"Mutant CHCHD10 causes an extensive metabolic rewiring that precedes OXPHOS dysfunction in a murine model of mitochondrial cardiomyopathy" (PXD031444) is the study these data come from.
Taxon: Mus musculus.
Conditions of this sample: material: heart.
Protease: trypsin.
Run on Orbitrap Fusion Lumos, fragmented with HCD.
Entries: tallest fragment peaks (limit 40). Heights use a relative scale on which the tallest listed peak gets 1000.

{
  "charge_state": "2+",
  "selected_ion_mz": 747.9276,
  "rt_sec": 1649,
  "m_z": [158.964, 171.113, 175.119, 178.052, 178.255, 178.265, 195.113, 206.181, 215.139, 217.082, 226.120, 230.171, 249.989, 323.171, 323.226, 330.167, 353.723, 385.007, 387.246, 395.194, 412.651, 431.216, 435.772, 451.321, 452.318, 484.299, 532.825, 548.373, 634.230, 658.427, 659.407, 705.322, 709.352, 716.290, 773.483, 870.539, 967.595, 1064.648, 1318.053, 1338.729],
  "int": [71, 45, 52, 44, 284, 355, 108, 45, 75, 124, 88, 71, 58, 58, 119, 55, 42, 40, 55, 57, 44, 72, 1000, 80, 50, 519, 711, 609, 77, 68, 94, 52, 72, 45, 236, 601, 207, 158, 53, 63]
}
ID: SEITPPPPQPK[+304.2071] - secure, 99%
Modifications: a TMTpro tag on K11; Molecular formula: C62[13C]7H112N14[15N]2O20; Monoisotopic mass: 1493.8414 Da; Error: -0.5 ppm; Bonds covered: 8 of 10; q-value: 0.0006; Source protein: Lipoamide acyltransferase component of branched-chain alpha-keto acid dehydrogenase complex, mitochondrial (Dbt, P53395); Protein's organism: Mus musculus; Observed mass: 1493.841 Da; Order not fixed by the main ion series: S1-E2, P8-Q9
Matched peaks:
195.113 internal PP
215.139 internal IT
217.082 b2
226.120 internal PQ
323.171 internal PPQ
330.167 b3
431.216 b4
435.772 y5++
451.321 y1
484.299 y6++
532.825 y7++
548.373 y2
659.407 y3-NH3
773.483 y4
870.539 y5
967.595 y6
1064.648 y7